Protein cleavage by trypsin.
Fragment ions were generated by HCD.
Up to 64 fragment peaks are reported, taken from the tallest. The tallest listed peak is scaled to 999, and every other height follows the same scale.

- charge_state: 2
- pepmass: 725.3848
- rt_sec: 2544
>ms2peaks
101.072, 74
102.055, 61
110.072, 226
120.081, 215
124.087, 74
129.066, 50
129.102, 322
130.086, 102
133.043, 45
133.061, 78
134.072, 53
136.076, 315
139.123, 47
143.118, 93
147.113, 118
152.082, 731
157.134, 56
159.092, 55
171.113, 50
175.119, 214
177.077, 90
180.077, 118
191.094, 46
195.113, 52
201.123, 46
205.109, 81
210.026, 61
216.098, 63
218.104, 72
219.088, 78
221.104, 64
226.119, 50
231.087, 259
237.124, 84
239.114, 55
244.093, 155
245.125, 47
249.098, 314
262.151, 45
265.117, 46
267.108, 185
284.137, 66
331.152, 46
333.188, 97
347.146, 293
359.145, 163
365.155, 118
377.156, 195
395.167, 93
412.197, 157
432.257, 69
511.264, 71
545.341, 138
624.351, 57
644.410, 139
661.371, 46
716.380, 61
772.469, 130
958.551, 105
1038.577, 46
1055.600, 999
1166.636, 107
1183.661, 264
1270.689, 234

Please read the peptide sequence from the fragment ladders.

With m/z 725.3848 and charge 2+, the precursor has a neutral mass of 1448.755 Da.

y ladder from the C-terminus, baseline water + proton = 19.018:
y1 175.119: +156.101 = R
y2 262.151: +87.032 = S
y3 333.188: +71.037 = A
y4 432.257: +99.069 = V
y5 545.341: +113.084 = L/I
y6 644.410: +99.069 = V
y7 772.469: +128.059 = Q
y8 958.551: +186.082 = W
y9 1055.600: +97.049 = P
y10 1183.661: +128.061 = Q
y11 1270.689: +87.028 = S
Step from the final y ion to the whole peptide (MH+): 179.07 = H with the terminal +42.01

The b ladder begins at 1.007 (a proton) and is read from the N-terminus:
b1 180.077: +179.070 = H with the terminal +42.01
b2 267.108: +87.031 = S
b3 395.167: +128.059 = Q

matched_peptide = (ac)-HSQPWQVLVASR; calculated_mass = 1448.752 Da. Telling L from I takes more than these masses.

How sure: 99%
Fragment annotation: 175.119 y1 | 262.151 y2 | 333.188 y3 | 432.257 y4 | 545.341 y5 | 644.410 y6 | 772.469 y7 | 958.551 y8 | 1055.600 y9 | 1183.661 y10 | 1270.689 y11 | 180.077 b1 | 267.108 b2 | 395.167 b3 | 245.125 y2-17 | 1038.577 y9-17 | 1166.636 y10-17 | 249.098 b2-18 | 377.156 b3-18 | 152.082 a1 | 239.114 a2 | 716.380 precursor-18^2+ | 143.118 VA-28 internal | 171.113 VA internal | 216.098 SQ internal | 226.119 QP internal | 284.137 PW internal | 412.197 QPW internal | 511.264 PWQV internal | 624.351 PWQVL internal | 101.072 Q immonium | 110.072 H immonium | 159.092 W immonium